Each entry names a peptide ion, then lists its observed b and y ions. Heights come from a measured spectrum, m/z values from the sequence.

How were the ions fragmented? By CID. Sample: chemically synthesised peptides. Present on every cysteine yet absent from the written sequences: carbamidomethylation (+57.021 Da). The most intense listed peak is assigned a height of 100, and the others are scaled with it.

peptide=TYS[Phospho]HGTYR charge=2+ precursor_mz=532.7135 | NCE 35
175.119 = 12 [y(1)+]; 265.118 = 37 [b(2)+]; 285.091 = 3 [b(4)++]; 313.602 = 4 [b(5)++]; 317.159 = 76 [y(5)++]; 338.182 = 32 [y(2)+]; 364.126 = 3 [b(6)++]; 400.658 = 100 [y(6)++]
432.117 = 31 [b(3)+]; 439.230 = 40 [y(3)+]; 445.658 = 11 [b(7)++]; 482.190 = 14 [y(7)++]; 496.251 = 94 [y(4)+]; 569.176 = 12 [b(4)+]; 626.197 = 13 [b(5)+]; 633.310 = 93 [y(5)+]
727.245 = 5 [b(6)+]; 800.309 = 77 [y(6)+]; 890.308 = 12 [b(7)+]

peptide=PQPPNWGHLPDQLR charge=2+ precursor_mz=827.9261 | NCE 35
416.262 = 2 [y(3)+]; 628.341 = 4 [y(5)+]; 715.370 = 100 [y(12)++]; 741.425 = 1 [y(6)+]; 935.506 = 1 [y(8)+]; 1027.511 = 2 [b(9)+]; 1239.591 = 1 [b(11)+]; 1429.734 = 4 [y(12)+]

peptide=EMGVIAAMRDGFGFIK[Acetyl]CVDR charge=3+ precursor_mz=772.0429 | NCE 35
261.090 = 2 [b(2)+]; 290.146 = 3 [y(2)+]; 318.112 = 3 [b(3)+]; 360.179 = 2 [y(5)++]; 389.214 = 5 [y(3)+]; 416.721 = 3 [y(6)++]; 417.180 = 5 [b(4)+]; 480.244 = 2 [b(9)++]
490.255 = 7 [y(7)++]; 518.766 = 7 [y(8)++]; 530.264 = 4 [b(5)+]; 549.245 = 23 [y(4)+]; 566.268 = 1 [b(11)++]; 592.300 = 5 [y(9)++]; 601.301 = 6 [b(6)+]; 620.811 = 5 [y(10)++]
639.802 = 4 [b(12)++]; 668.313 = 6 [b(13)++]; 672.339 = 6 [b(7)+]; 678.324 = 4 [y(11)++]; 719.350 = 40 [y(5)+]; 741.847 = 13 [b(14)++]; 756.375 = 13 [y(12)++]; 798.389 = 8 [b(15)++]
803.379 = 9 [b(8)+]; 821.895 = 17 [y(13)++]; 832.435 = 25 [y(6)+]; 857.414 = 28 [y(14)++]; 883.442 = 13 [b(16)++]; 892.932 = 68 [y(15)++]; 949.474 = 100 [y(16)++]; 959.480 = 2 [b(9)+]
963.457 = 3 [b(17)++]; 979.503 = 9 [y(7)+]; 999.008 = 5 [y(17)++]; 1012.991 = 5 [b(18)++]; 1027.519 = 38 [y(18)++]; 1036.524 = 23 [y(8)+]; 1070.505 = 5 [b(19)++]; 1074.507 = 3 [b(10)+]
1093.039 = 3 [y(19)++]; 1131.529 = 2 [b(11)+]; 1183.593 = 3 [y(9)+]; 1240.614 = 1 [y(10)+]; 1278.597 = 2 [b(12)+]; 1335.618 = 2 [b(13)+]; 1355.641 = 1 [y(11)+]; 1482.687 = 1 [b(14)+]
1595.771 = 2 [b(15)+]

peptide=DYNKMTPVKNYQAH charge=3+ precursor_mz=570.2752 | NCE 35
227.114 = 12 [y(2)+]; 279.098 = 10 [b(2)+]; 316.643 = 3 [y(5)++]; 355.172 = 3 [y(3)+]; 380.690 = 19 [y(6)++]; 393.140 = 5 [b(3)+]; 425.692 = 5 [b(7)++]; 430.225 = 2 [y(7)++]
475.226 = 7 [b(8)++]; 478.751 = 53 [y(8)++]; 518.236 = 17 [y(4)+]; 521.235 = 10 [b(4)+]; 529.275 = 28 [y(9)++]; 539.273 = 10 [b(9)++]; 594.795 = 43 [y(10)++]; 596.295 = 9 [b(10)++]
632.279 = 81 [y(5)+]; 652.276 = 12 [b(5)+]; 658.843 = 52 [y(11)++]; 677.827 = 3 [b(11)++]; 715.864 = 100 [y(12)++]; 741.856 = 12 [b(12)++]; 753.324 = 43 [b(6)+]; 760.374 = 36 [y(6)+]
777.375 = 57 [b(13)++]; 797.396 = 3 [y(13)++]; 859.442 = 7 [y(7)+]; 949.445 = 31 [b(8)+]; 956.495 = 10 [y(8)+]; 1077.540 = 3 [b(9)+]; 1188.583 = 2 [y(10)+]

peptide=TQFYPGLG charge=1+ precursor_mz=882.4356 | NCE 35
343.198 = 82 [y(4)+]; 377.182 = 17 [b(3)+]; 506.261 = 22 [y(5)+]; 540.245 = 38 [b(4)+]; 637.298 = 3 [b(5)+]; 653.329 = 15 [y(6)+]; 694.320 = 7 [b(6)+]; 807.404 = 100 [b(7)+]

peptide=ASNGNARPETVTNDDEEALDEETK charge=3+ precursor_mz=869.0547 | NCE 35
311.140 = 2 [y(5)++]; 330.141 = 5 [b(4)+]; 367.682 = 3 [y(6)++]; 377.203 = 6 [y(3)+]; 403.201 = 2 [y(7)++]; 444.184 = 5 [b(5)+]; 467.722 = 6 [y(8)++]; 499.736 = 19 [b(10)++]
506.246 = 23 [y(4)+]; 549.270 = 19 [b(11)++]; 599.794 = 37 [b(12)++]; 621.273 = 90 [y(5)+]; 647.270 = 18 [y(11)++]; 656.816 = 19 [b(13)++]; 671.322 = 24 [b(7)+]; 704.292 = 21 [y(12)++]
714.329 = 39 [b(14)++]; 734.357 = 65 [y(6)+]; 754.815 = 39 [y(13)++]; 768.375 = 13 [b(8)+]; 771.843 = 37 [b(15)++]; 804.350 = 39 [y(14)++]; 805.394 = 100 [y(7)+]; 836.364 = 79 [b(16)++]
854.873 = 11 [y(15)++]; 897.417 = 21 [b(9)+]; 900.885 = 44 [b(17)++]; 919.395 = 5 [y(16)++]; 934.436 = 61 [y(8)+]; 936.404 = 42 [b(18)++]; 967.921 = 27 [y(17)++]; 992.946 = 56 [b(19)++]
998.465 = 10 [b(10)+]; 1045.972 = 27 [y(18)++]; 1050.459 = 42 [b(20)++]; 1063.479 = 27 [y(9)+]; 1081.490 = 11 [y(19)++]; 1097.533 = 45 [b(11)+]; 1114.981 = 15 [b(21)++]; 1138.512 = 24 [y(20)++]
1167.022 = 18 [y(21)++]; 1178.506 = 39 [y(10)+]; 1179.502 = 45 [b(22)++]; 1198.581 = 19 [b(12)+]; 1224.044 = 26 [y(22)++]; 1230.026 = 27 [b(23)++]; 1267.560 = 5 [y(23)++]; 1293.533 = 42 [y(11)+]
1312.624 = 6 [b(13)+]; 1407.576 = 23 [y(12)+]; 1427.651 = 6 [b(14)+]; 1508.623 = 27 [y(13)+]

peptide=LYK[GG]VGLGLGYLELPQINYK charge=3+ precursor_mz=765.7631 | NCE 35
277.155 = 4 [b(2)+]; 310.176 = 14 [y(2)+]; 338.195 = 2 [b(5)++]; 381.711 = 54 [y(6)++]; 423.248 = 2 [b(7)++]; 424.219 = 55 [y(3)+]; 438.253 = 22 [y(7)++]; 479.790 = 2 [b(8)++]
502.774 = 6 [y(8)++]; 508.300 = 3 [b(9)++]; 519.293 = 25 [b(3)+]; 537.303 = 47 [y(4)+]; 559.316 = 15 [y(9)++]; 589.832 = 16 [b(10)++]; 618.361 = 31 [b(4)+]; 640.848 = 10 [y(10)++]
646.374 = 28 [b(11)++]; 665.362 = 12 [y(5)+]; 669.359 = 11 [y(11)++]; 675.382 = 27 [b(5)+]; 710.895 = 61 [b(12)++]; 725.901 = 7 [y(12)++]; 754.411 = 15 [y(13)++]; 788.466 = 44 [b(6)+]
810.953 = 5 [y(14)++]; 815.964 = 5 [b(14)++]; 839.464 = 19 [y(15)++]; 845.488 = 16 [b(7)+]; 875.499 = 96 [y(7)+]; 888.998 = 12 [y(16)++]; 936.535 = 55 [b(16)++]; 958.572 = 27 [b(8)+]
993.557 = 13 [b(17)++]; 1004.541 = 100 [y(8)+]; 1010.067 = 14 [y(17)++]; 1015.594 = 24 [b(9)+]; 1075.088 = 22 [b(18)++]; 1091.599 = 3 [y(18)++]; 1117.625 = 25 [y(9)+]; 1178.657 = 19 [b(10)+]
1280.688 = 3 [y(10)+]; 1291.741 = 10 [b(11)+]; 1337.710 = 3 [y(11)+]; 1420.783 = 11 [b(12)+]; 1533.868 = 12 [b(13)+]

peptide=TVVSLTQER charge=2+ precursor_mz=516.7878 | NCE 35
175.119 = 2 [y(1)+]; 201.123 = 30 [b(2)+]; 300.192 = 16 [b(3)+]; 304.162 = 9 [y(2)+]; 387.224 = 5 [b(4)+]; 416.730 = 46 [y(7)++]; 432.220 = 12 [y(3)+]; 466.264 = 2 [y(8)++]
500.308 = 12 [b(5)+]; 533.268 = 38 [y(4)+]; 601.356 = 5 [b(6)+]; 646.352 = 12 [y(5)+]; 729.414 = 5 [b(7)+]; 733.384 = 53 [y(6)+]; 832.452 = 100 [y(7)+]; 858.457 = 3 [b(8)+]

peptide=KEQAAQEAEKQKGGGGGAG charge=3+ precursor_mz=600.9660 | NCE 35
204.098 = 1 [y(3)+]; 258.145 = 4 [b(2)+]; 261.119 = 2 [y(4)+]; 318.141 = 3 [y(5)+]; 328.672 = 4 [b(6)++]; 375.162 = 4 [y(6)+]; 386.203 = 2 [b(3)+]; 393.193 = 3 [b(7)++]
408.720 = 7 [y(10)++]; 428.712 = 3 [b(8)++]; 432.184 = 8 [y(7)+]; 457.241 = 5 [b(4)+]; 473.241 = 2 [y(11)++]; 493.233 = 3 [b(9)++]; 508.760 = 19 [y(12)++]; 528.278 = 7 [b(5)+]
557.280 = 9 [b(10)++]; 560.279 = 19 [y(8)+]; 573.281 = 20 [y(13)++]; 621.310 = 6 [b(11)++]; 637.310 = 3 [y(14)++]; 656.336 = 7 [b(6)+]; 672.829 = 13 [y(15)++]; 685.357 = 9 [b(12)++]
688.337 = 10 [y(9)+]; 708.347 = 16 [y(16)++]; 713.868 = 8 [b(13)++]; 742.379 = 5 [b(14)++]; 770.889 = 7 [b(15)++]; 772.377 = 38 [y(17)++]; 785.379 = 14 [b(7)+]; 799.400 = 6 [b(16)++]
816.432 = 9 [y(10)+]; 827.911 = 28 [b(17)++]; 836.898 = 100 [y(18)++]; 856.416 = 7 [b(8)+]; 863.429 = 4 [b(18)++]; 945.475 = 4 [y(11)+]; 985.458 = 10 [b(9)+]; 1016.512 = 2 [y(12)+]
1113.553 = 2 [b(10)+]

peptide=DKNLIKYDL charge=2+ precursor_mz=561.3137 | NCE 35
244.129 = 16 [b(2)+]; 247.129 = 10 [y(2)+]; 356.721 = 4 [b(6)++]; 358.172 = 10 [b(3)+]; 382.731 = 1 [y(6)++]; 410.192 = 8 [y(3)+]; 438.253 = 12 [b(7)++]; 439.753 = 2 [y(7)++]
471.256 = 18 [b(4)+]; 495.766 = 100 [b(8)++]; 503.800 = 66 [y(8)++]; 538.287 = 80 [y(4)+]; 584.340 = 29 [b(5)+]; 651.371 = 48 [y(5)+]; 712.435 = 21 [b(6)+]; 764.455 = 35 [y(6)+]
875.499 = 15 [b(7)+]; 878.498 = 71 [y(7)+]; 990.525 = 9 [b(8)+]

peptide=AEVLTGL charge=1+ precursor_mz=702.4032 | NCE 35
201.087 = 4 [b(2)+]; 290.171 = 6 [y(3)+]; 300.155 = 33 [b(3)+]; 403.255 = 28 [y(4)+]; 413.239 = 47 [b(4)+]; 502.324 = 26 [y(5)+]; 514.287 = 100 [b(5)+]; 571.309 = 76 [b(6)+]

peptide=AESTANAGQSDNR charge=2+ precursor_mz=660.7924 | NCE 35
201.087 = 5 [b(2)+]; 288.119 = 5 [b(3)+]; 289.162 = 29 [y(2)+]; 374.173 = 2 [y(7)++]; 389.167 = 5 [b(4)+]; 404.189 = 14 [y(3)+]; 431.194 = 3 [y(8)++]; 460.204 = 15 [b(5)+]
466.713 = 2 [y(9)++]; 491.221 = 58 [y(4)+]; 517.237 = 7 [y(10)++]; 560.753 = 51 [y(11)++]; 574.247 = 14 [b(6)+]; 619.279 = 19 [y(5)+]; 625.274 = 19 [y(12)++]; 645.284 = 27 [b(7)+]
676.301 = 100 [y(6)+]; 702.305 = 2 [b(8)+]; 747.338 = 56 [y(7)+]; 830.364 = 12 [b(9)+]; 861.381 = 68 [y(8)+]; 917.396 = 3 [b(10)+]; 932.418 = 32 [y(9)+]; 1032.423 = 20 [b(11)+]
1033.466 = 22 [y(10)+]; 1120.498 = 7 [y(11)+]; 1146.466 = 2 [b(12)+]